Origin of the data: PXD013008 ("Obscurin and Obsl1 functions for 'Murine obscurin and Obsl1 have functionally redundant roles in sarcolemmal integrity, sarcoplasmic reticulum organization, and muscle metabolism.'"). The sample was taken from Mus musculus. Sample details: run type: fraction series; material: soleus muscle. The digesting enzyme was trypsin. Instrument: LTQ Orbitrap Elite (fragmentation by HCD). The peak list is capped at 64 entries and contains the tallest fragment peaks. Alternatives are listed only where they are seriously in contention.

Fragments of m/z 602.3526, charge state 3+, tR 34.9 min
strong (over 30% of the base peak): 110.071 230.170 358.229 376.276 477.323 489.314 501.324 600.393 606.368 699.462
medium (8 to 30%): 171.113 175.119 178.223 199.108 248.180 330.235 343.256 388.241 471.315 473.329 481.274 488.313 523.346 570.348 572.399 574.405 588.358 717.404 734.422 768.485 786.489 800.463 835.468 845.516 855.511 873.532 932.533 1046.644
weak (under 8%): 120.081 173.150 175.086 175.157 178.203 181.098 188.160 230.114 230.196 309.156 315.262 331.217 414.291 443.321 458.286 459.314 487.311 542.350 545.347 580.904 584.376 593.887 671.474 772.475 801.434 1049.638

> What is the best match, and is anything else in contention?
1. (tmt)-TGLVVSSPTQETK(tmt) (confidence 0.99)

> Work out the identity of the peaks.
[(171.11, "internal GL"), (181.10, "internal PT-H2O"), (199.11, "internal PT"), (230.11, "internal TQ"), (230.17, "tag ion"), (331.22, "b1"), (376.28, "y1"), (388.24, "b2"), (459.31, "y2-H2O"), (473.33, "a3"), (477.32, "y2"), (501.32, "b3"), (572.40, "a4"), (588.36, "y3-H2O"), (600.39, "b4"), (606.37, "y3"), (699.46, "b5"), (717.40, "y4-NH3"), (734.42, "y4"), (768.49, "b6-H2O"), (786.49, "b6"), (835.47, "y5"), (855.51, "b7-H2O"), (873.53, "b7"), (932.53, "y6")]

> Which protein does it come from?
Transmembrane protein 19 (Tmem19, Q91W52), residues 288 to 300.

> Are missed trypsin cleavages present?
No site was missed.